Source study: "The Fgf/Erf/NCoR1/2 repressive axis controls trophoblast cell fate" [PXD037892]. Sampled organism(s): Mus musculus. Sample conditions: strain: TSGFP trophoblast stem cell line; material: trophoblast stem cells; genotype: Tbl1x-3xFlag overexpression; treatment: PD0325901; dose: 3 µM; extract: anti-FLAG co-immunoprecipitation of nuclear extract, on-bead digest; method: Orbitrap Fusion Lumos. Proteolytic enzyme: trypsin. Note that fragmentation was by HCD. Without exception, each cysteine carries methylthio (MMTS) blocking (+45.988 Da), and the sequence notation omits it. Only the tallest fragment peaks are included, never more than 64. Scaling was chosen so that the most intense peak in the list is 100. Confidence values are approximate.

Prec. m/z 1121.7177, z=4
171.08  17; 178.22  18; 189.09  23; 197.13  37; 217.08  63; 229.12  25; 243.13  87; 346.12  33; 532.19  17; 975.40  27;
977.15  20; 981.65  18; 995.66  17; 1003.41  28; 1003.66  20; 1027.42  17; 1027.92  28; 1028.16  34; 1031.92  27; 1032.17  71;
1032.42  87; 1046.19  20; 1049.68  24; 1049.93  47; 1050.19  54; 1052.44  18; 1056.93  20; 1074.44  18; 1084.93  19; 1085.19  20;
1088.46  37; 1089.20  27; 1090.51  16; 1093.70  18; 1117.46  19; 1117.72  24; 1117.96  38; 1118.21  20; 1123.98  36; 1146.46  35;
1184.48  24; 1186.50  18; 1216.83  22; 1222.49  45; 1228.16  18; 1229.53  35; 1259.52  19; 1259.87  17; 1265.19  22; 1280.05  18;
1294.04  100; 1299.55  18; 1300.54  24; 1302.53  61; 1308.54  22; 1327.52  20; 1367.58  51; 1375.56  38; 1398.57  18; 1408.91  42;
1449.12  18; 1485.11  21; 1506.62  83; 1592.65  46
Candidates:
1. TDEADAEERGPEENYSRPEAPNEFYDGDHDNDKESDVEI | good
PTMs: none
Theoretical neutral mass: 4482.8392 Da
Matched intensity: 50%
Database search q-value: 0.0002
From protein: Histone deacetylase 3 (Hdac3, O88895)
Residues the ladder does not order: T1-D2, A4-D5, A6-G10, P11-E12, E13-R17, P18-E19, P21-N22, G27-D28, H29-D32, E34-D36, V37-I39
Fragment annotation: 189.09 a2; 217.08 b2; 229.12 int VE; 243.13 y2-H2O; 346.12 b3; 532.19 b5; 975.40 b17²⁺; 1074.44 b10; 1088.46 b19²⁺; 1117.46 precursor-NH3⁴⁺; 1117.72 precursor-NH3⁴⁺ isotope; 1117.96 precursor-NH3⁴⁺ 2nd isotope; 1118.21 precursor-NH3⁴⁺ 3rd isotope; 1123.98 b20²⁺; 1146.46 y10-NH3; 1222.49 b32³⁺; 1229.53 b22²⁺; 1259.52 y22-NH3²⁺; 1265.19 b33³⁺; 1294.04 b23²⁺; 1300.54 b12; 1367.58 b24²⁺; 1375.56 b36³⁺; 1398.57 y12-NH3; 1449.12 b25²⁺; 1506.62 b26²⁺; 1592.65 b28²⁺